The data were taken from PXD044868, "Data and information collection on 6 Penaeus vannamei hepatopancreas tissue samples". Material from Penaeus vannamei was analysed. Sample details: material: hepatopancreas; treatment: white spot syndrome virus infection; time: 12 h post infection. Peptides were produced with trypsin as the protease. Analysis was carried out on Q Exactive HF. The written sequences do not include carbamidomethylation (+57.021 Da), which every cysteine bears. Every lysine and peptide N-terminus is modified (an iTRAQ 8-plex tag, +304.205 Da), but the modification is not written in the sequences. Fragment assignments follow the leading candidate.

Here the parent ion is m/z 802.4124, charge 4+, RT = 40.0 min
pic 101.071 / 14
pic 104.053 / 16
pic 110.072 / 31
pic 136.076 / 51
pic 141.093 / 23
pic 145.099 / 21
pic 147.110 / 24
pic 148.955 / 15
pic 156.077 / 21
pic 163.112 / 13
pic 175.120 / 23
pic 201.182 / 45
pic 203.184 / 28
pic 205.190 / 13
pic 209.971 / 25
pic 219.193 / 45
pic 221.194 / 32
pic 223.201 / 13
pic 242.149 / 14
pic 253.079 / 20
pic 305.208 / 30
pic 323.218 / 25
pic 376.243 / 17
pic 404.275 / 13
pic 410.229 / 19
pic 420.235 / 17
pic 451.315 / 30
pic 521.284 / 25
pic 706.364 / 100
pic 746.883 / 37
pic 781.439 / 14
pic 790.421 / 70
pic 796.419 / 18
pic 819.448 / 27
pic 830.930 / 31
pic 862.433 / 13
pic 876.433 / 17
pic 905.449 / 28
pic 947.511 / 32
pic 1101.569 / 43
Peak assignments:
mz,ion
101.071,imm Q
104.053,imm M
136.076,imm Y
175.120,y1
521.284,b2
706.364,b4
790.421,y7
819.448,b5
905.449,y8
947.511,b6
1101.569,y10
Peptide: TDGQLQMYDTTKDPVDGPYNIAR
Probability correct: 90%
Modifications: only the fixed ones
Mass error: +0.9 ppm
Bonds covered: 8 of 22
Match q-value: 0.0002
Protein: VCBS repeat-containing protein (C7M84_000902, A0A423TV81)
Position in protein: 89-111
Protein's organism: Penaeus vannamei
Order not fixed by the main ion series: T1-D2, G3-Q4, M7-D13, P14-V15, G17-A22